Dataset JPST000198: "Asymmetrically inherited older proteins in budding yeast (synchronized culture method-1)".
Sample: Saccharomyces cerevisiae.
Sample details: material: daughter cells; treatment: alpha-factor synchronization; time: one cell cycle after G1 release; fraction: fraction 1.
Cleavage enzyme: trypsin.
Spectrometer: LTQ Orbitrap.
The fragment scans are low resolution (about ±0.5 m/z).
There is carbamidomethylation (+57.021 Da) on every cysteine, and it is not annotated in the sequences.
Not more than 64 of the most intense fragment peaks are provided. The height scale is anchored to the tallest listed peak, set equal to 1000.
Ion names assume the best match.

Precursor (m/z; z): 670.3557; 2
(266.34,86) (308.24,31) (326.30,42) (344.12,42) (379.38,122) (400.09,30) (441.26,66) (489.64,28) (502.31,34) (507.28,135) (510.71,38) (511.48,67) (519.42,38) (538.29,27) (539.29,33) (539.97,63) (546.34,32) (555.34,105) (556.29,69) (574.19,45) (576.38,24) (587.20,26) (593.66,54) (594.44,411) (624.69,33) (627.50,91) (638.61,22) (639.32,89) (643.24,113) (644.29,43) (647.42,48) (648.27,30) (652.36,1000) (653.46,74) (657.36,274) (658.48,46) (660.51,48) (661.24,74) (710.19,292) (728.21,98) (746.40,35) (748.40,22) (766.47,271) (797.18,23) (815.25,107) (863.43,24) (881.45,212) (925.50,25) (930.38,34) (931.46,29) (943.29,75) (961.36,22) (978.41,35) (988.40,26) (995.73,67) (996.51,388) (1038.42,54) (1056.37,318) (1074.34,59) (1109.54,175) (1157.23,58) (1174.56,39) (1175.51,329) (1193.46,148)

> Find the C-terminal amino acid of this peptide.
Lysine (K)

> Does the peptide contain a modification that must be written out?
Yes; a heavy SILAC label on K12.

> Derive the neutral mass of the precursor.
1338.697 Da, obtained as 2 × (m/z − 1.00728).

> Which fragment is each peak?
594.44 = y5; 996.51 = y9; 1056.37 = b10-H2O; 657.36 = b6-H2O; 766.47 = y7; 881.45 = y8; 1109.54 = y10; 507.28 = y4; 379.38 = y3; 815.25 = b8-H2O; 555.34 = y10 2+; 728.21 = b7-H2O; 266.34 = y2; 943.29 = b9-H2O; 1074.34 = b10; 658.48 = b6-H2O iso1; 574.19 = b5; 344.12 = b3; 326.30 = b3-H2O; 746.40 = b7; 576.38 = y5-H2O; 863.43 = y8-H2O; 748.40 = y7-H2O; 961.36 = b9

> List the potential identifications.
* ETIDDTASQILK[Label:13C(6)]	99%

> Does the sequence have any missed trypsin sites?
No site was missed.

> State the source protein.
NADPH-dependent methylglyoxal reductase GRE2 (GRE2, Q12068), residues 326 to 337.

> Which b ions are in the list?
b3, b5, b7, b9 and b10.